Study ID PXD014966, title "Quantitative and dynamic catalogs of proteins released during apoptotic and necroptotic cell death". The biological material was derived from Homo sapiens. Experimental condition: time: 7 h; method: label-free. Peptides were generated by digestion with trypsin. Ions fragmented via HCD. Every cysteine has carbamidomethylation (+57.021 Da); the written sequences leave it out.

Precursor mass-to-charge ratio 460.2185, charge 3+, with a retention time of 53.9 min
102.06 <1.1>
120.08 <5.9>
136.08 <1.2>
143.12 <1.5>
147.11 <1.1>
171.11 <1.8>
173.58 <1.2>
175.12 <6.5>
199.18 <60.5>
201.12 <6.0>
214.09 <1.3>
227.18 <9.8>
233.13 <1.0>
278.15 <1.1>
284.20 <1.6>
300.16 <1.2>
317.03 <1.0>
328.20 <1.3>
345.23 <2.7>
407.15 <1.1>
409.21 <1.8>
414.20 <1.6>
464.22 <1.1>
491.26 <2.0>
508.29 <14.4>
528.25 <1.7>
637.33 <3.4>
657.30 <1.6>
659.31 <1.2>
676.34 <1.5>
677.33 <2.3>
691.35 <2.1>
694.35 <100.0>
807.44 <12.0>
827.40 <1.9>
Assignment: GSFM(+15.99)LGLETHDR (probable, 90%)
Formula: C58H91N17O20S
Matched intensity: 8%
Bond coverage: 4 of 11
Neutral mass: 1377.634 Da
Order taken from the database: G1-L5, G6-L7, T9-D11
Annotated peaks:
y1	175.12
y4	528.25
y5	657.30
y7	827.40
y7²⁺	414.20
imm. E	102.06
imm. F	120.08
Likely also present: LIGEYGLR, 2+, precursor 460.76. Ions: b2 227.18, b3 284.20, y3 345.23, y4 508.29, y5 637.33, y6 694.35, y7 807.44